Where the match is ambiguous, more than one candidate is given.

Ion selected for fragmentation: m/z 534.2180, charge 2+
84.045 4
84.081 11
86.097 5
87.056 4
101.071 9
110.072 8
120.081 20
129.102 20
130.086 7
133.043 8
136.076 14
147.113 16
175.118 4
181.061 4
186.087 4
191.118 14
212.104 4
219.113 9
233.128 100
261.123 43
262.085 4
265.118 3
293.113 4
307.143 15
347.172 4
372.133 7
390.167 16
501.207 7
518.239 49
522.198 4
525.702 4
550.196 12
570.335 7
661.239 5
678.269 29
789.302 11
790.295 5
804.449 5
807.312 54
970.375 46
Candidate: PYEC[Carbamidomethyl]PNC[Carbamidomethyl]K
How sure: very strong
Formula: C44H66N12O15S2
Monoisotopic mass: 1066.4212 Da
Precursor mass error: +0.2 ppm
Bond coverage: 6 of 7
Neutral mass: 1066.421 Da
Peak annotations: imm(E-H2O) at 84.045; imm(K-NH3) at 84.081; imm(N) at 87.056; y1-H2O at 129.102; y1-NH3 at 130.086; imm(C(cam)) at 133.043; imm(Y) at 136.076; y1 at 147.113; internal PN at 212.104; a2 at 233.128; b2 at 261.123; internal YE-CO at 265.118; internal YE at 293.113; y2 at 307.143; internal C[Carbamidomethyl]PN at 372.133; b3 at 390.167; y4-NH3 at 501.207; y4 at 518.239; a4 at 522.198; parent-NH3²⁺ at 525.702; b4 at 550.196; y5-NH3 at 661.239; y5 at 678.269; y6-H2O at 789.302; y6 at 807.312; y7 at 970.375

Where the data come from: Sample source (organism): Homo sapiens. Sample conditions: strain: U2OS; treatment: untreated; time: 0 h; extract: His10-SUMO-2 conjugate purification (denaturing). Digestion enzyme: trypsin. Dissociation method: HCD.